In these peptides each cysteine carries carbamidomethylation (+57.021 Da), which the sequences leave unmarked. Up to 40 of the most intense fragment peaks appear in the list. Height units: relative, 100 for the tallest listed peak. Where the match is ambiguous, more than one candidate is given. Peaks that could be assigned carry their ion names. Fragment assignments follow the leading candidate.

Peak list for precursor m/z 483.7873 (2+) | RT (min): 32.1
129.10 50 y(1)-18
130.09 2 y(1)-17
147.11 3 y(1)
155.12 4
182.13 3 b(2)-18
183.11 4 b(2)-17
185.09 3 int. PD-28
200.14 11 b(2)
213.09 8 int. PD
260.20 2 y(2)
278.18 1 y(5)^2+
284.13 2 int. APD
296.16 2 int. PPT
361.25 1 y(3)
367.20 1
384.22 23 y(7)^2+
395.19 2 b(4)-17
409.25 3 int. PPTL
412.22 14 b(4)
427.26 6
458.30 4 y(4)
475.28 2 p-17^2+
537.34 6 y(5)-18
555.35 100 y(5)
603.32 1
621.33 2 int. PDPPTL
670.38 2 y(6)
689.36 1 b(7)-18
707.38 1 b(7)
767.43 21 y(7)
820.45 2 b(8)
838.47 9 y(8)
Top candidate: KAPDPPTLK
Assignment confidence: 99%
Alternatives: none close
Modified residues: none
Error: +5.6 ppm
Protein: Myosin light chain kinase 2, skeletal/cardiac muscle (MYLK2, Q9H1R3)
Species: Homo sapiens
Neutral mass: 965.560 Da
Stretches of unproven order: none

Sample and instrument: Taxonomy: Homo sapiens. Digested with trypsin. How were the ions fragmented? By HCD.